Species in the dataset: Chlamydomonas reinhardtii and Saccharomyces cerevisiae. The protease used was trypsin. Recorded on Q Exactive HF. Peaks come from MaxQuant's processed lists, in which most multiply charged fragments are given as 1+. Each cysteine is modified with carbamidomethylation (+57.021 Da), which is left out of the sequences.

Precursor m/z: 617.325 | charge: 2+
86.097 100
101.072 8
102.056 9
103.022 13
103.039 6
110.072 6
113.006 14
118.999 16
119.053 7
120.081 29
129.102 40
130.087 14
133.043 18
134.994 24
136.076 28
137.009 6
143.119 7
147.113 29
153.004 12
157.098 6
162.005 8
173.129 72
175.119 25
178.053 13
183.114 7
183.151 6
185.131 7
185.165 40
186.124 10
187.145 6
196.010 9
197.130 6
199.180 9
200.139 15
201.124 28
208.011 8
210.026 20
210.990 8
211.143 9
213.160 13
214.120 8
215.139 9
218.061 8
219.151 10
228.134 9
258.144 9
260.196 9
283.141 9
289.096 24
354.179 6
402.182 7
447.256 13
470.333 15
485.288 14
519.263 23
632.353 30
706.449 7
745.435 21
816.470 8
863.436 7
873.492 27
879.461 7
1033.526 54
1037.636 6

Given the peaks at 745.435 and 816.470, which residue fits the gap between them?
Gap 71.035: alanine (A), residue mass 71.037.

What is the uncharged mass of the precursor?
(m/z − 1.00728) × 2 = 1232.635 Da.

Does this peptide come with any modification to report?
No modifications to list.

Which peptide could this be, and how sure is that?
1. TVCGAIIGWTR: 0.99

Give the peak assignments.
86.097 -> imm L/I, 133.043 -> imm C(cam), 173.129 -> a2, 175.119 -> y1, 183.114 -> b2-H2O, 201.124 -> b2, 289.096 -> internal-CGA, 402.182 -> internal-CGAI, 519.263 -> y4, 632.353 -> y5, 745.435 -> y6, 816.470 -> y7, 873.492 -> y8, 1033.526 -> y9

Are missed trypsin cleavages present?
Zero.

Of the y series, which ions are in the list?
y1, y4, y5, y6, y7, y8 and y9.

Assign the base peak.
The annotation at m/z 86.097 is imm L/I, which stands for the immonium ion of leucine or isoleucine.

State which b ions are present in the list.
b2.